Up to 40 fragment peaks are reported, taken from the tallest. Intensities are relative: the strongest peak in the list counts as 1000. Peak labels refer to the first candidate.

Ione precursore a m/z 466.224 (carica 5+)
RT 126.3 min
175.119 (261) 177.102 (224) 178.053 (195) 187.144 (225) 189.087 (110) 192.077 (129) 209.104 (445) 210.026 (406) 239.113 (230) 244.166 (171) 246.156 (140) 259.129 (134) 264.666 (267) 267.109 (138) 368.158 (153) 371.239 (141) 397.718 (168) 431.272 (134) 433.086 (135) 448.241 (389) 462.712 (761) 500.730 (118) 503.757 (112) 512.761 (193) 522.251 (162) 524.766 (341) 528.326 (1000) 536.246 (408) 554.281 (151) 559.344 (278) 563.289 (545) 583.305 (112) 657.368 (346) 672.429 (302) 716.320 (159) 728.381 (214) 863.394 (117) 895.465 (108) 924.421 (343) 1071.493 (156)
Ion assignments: y1 = 175.119, b2 = 209.104, int TH = 239.113, y2 = 246.156, y5²⁺ = 264.666, int HE = 267.109, int ETH = 368.158, y7²⁺ = 397.718, y4 = 431.272, y8²⁺ = 448.241, b8²⁺ = 462.712, y9-H2O²⁺ = 503.757, y9²⁺ = 512.761, y5 = 528.326, b9²⁺ = 536.246, y10-H2O²⁺ = 554.281, y10²⁺ = 563.289, y6 = 657.368, b8 = 924.421, b9 = 1071.493
Putative IDs:
1. AHEARETEFMTETHEPGKAR: secure, 99%
Mods: none | Matched intensity: 63% | Cleavages seen: 12 of 19 | Order not shown by the fragments: A1-H2, E3-E8, G17-K18

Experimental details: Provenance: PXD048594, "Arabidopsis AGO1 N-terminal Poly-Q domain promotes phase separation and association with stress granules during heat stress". The sample analysed here came from Arabidopsis thaliana. Digestion protease: trypsin. Analysis was carried out on Q Exactive Plus.